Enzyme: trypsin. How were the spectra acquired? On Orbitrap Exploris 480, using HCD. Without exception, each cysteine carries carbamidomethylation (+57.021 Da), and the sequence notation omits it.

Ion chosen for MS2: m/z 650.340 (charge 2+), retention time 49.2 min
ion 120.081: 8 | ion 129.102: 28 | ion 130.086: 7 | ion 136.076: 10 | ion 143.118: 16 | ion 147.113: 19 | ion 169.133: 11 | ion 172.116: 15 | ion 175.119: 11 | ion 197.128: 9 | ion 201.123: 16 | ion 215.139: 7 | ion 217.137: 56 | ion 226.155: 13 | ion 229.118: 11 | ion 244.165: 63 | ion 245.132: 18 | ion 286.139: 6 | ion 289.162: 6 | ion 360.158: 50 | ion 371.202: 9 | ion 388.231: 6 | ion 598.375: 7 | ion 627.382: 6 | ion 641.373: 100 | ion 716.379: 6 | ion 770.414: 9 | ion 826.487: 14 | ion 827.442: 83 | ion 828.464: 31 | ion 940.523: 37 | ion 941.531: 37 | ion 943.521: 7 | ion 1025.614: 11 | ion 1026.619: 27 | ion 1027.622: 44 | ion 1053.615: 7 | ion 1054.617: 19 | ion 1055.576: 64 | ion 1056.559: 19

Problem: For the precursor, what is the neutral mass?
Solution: (m/z − 1.00728) × 2 = 1298.665 Da.

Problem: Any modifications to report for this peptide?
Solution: No modification to report.

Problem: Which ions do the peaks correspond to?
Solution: 175.119: y1, 289.162: y3, 388.231: y4, 641.373: y7, 770.414: y8, 827.442: y9, 940.523: y10, 245.132: b2, 360.158: b3, 371.202: y4-NH3, 217.137: a2, 201.123: int. LD-CO, 229.118: int. LD, 286.139: int. DIG, 941.531: y10 13C

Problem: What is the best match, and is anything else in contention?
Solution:
  MLDIGEPGVVGGR | 99%

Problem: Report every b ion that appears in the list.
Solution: b2 and b3.

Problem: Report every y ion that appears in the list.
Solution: y1, y3, y4, y7, y8, y9 and y10.

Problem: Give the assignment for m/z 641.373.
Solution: m/z 641.373 is labelled y7, which refers to the last 7 residues (PGVVGGR), charge 1+.

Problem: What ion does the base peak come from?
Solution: m/z 641.373: y7, the last 7 residues (PGVVGGR), charge 1+.